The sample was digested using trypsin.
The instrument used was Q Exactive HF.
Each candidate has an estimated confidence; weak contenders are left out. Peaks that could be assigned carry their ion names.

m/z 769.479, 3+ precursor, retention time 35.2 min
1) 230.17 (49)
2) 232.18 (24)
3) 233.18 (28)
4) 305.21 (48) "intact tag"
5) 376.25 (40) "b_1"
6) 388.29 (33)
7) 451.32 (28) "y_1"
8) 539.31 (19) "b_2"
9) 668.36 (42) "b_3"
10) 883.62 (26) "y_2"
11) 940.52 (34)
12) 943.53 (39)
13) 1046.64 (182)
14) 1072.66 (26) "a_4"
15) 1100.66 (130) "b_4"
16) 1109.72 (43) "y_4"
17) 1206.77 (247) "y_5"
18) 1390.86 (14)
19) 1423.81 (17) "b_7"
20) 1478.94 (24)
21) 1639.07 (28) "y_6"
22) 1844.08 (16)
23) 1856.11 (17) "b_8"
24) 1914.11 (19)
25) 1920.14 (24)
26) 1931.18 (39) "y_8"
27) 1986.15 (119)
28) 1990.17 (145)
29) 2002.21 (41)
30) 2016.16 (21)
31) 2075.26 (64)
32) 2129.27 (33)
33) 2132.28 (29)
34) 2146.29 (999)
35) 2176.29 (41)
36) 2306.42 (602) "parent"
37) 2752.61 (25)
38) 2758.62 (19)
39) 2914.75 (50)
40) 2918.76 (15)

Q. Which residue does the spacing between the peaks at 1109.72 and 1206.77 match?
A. Gap of 97.05 observed, consistent with residue mass 97.05 for proline (P).

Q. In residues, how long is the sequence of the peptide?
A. A total of 9 residues.

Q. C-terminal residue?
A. That is lysine (K).

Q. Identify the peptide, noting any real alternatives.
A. [TMTpro]-AYEK[TMTpro]PPEK[TMTpro]K[TMTpro]
Chance of being right: 0.99

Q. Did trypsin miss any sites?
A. It contains 1, located after K8.